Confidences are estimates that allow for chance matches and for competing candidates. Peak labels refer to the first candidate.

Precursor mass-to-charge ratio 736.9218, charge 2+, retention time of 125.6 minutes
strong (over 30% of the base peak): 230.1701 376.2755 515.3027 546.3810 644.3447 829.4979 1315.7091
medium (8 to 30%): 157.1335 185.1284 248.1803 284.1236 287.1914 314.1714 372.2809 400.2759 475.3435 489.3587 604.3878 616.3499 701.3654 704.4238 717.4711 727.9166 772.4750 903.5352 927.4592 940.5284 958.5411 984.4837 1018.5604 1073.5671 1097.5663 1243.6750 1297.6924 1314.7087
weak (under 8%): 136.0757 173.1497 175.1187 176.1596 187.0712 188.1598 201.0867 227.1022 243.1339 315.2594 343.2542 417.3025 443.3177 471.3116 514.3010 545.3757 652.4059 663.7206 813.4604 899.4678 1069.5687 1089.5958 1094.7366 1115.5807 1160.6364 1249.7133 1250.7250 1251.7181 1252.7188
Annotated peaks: 187.0712 = int. EG, 227.1022 = int. PE, 230.1701 = whole tag, 284.1236 = int. EGP, 287.1914 = b1, 372.2809 = a2, 376.2755 = y1, 400.2759 = b2, 489.3587 = y2, 515.3027 = b3, 546.3810 = y3, 616.3499 = a4, 644.3447 = b4, 701.3654 = b5, 727.9166 = p-18(2+), 772.4750 = y5, 829.4979 = y6, 899.4678 = a7, 927.4592 = b7, 940.5284 = y7-18, 958.5411 = y7, 984.4837 = b8, 1069.5687 = a9, 1073.5671 = y8, 1097.5663 = b9
Peptide: [+229.1629]-GIDEGPEGLK[+229.1629] - 0.99
Mods: a TMT 6/10/11-plex tag on the N-terminus and a TMT 6/10/11-plex tag on K10; Calculated monoisotopic mass: 1471.8288 Da; Error: +0.2 ppm; Bond coverage: 8 of 9; Source protein: Glycerol-3-phosphate dehydrogenase 1-like protein (GPD1L, Q8N335); Measured neutral mass: 1471.829 Da; Order not shown by the fragments: P6-E7

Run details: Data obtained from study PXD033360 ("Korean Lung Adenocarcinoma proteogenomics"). Sample origin: Homo sapiens. Sample details: material: lung tissue; clinical group: never-smoker lung adenocarcinoma without EGFR or ALK alteration; extract: tryptic peptides, high-pH reversed-phase fraction, global proteome; fraction: 24. Proteolysis was carried out with trypsin. For these measurements the instrument was Q Exactive and fragmentation was done by HCD.